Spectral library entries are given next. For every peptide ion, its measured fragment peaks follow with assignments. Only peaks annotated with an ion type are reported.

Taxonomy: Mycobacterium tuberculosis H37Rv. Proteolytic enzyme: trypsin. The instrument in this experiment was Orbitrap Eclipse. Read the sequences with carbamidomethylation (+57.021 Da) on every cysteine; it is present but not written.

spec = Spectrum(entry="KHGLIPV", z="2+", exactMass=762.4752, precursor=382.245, mzs=np.array([110.071, 215.139, 249.135, 266.162, 308.173, 408.274, 421.257, 436.270, 521.359, 531.344, 549.354]), intensities=np.array([1488, 9999, 465, 1802, 1826, 482, 1282, 1380, 1334, 395, 1289]), ann=["imm H", "y2", "b2-17", "b2", "internal HGL", "a4", "internal HGLI", "b4", "a5", "b5-18", "b5"])
Probability correct: 95%

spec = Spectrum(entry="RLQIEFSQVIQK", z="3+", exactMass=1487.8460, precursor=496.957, mzs=np.array([120.080, 130.086, 258.145, 388.255, 398.251, 483.340, 487.321, 511.335, 640.377, 702.414, 849.481]), intensities=np.array([6493, 9984, 2435, 2642, 8688, 5051, 3254, 8904, 9999, 4074, 3817]), ann=["imm F", "y1-17", "y2-17", "y3", "b3", "a4", "y4", "b4", "b5", "y6", "y7"])
Probability correct: 99%

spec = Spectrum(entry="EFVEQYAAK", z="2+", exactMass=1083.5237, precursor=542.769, mzs=np.array([120.081, 129.102, 147.113, 249.124, 289.188, 452.251, 487.215, 709.353, 808.418]), intensities=np.array([4639, 7392, 6324, 8490, 3156, 3854, 4653, 9999, 5074]), ann=["imm F", "y1-18", "y1", "a2", "y3", "y4", "b4-18", "y6", "y7"])
Probability correct: 99%

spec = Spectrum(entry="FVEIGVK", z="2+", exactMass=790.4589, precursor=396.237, mzs=np.array([120.081, 129.102, 130.086, 143.118, 147.113, 171.113, 201.124, 215.139, 219.149, 225.124, 229.119, 243.135, 246.182, 247.145, 270.182, 282.145, 300.156, 303.203, 399.225, 416.288, 527.320, 545.331, 644.399]), intensities=np.array([9999, 1616, 853, 455, 1565, 188, 276, 730, 4558, 854, 611, 303, 712, 638, 184, 555, 942, 2394, 652, 1927, 1367, 2683, 1758]), ann=["imm F", "y1-18", "y1-17", "internal IG-28", "y1", "internal IG", "internal VE-28", "internal EI-28", "a2", "internal EI-18", "internal VE", "internal EI", "y2", "b2", "internal IGV", "internal EIG-18", "internal EIG", "y3", "internal VEIG", "y4", "y5-18", "y5", "y6"])
Probability correct: 99%